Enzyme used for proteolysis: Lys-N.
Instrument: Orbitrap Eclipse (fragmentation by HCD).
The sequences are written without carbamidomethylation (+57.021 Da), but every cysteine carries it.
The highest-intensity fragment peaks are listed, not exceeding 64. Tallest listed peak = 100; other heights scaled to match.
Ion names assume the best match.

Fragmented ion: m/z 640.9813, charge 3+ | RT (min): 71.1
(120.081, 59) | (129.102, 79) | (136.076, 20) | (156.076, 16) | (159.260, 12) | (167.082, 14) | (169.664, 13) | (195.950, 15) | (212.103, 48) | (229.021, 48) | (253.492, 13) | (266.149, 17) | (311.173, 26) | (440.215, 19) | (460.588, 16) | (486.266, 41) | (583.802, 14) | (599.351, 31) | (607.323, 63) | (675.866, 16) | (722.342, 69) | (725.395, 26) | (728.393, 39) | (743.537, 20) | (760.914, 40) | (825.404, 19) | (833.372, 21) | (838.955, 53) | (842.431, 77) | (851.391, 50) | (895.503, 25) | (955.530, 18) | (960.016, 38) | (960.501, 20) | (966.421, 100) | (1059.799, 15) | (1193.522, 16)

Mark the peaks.
607.323 y5, 722.342 y6, 851.391 y7, 966.421 y8, 1193.522 y10, 486.266 b5, 599.351 b6, 728.393 b7, 842.431 b8, 955.530 b9, 833.372 y7-H2O, 120.081 b3-H2O^2, 825.404 b8-NH3

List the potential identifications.
KAGTQIENIDEDFRDGL
Confidence: very high

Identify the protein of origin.
Alpha-actinin-4 (ACTN4, O43707), residues 66 to 82.

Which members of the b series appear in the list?
b5, b6, b7, b8 and b9.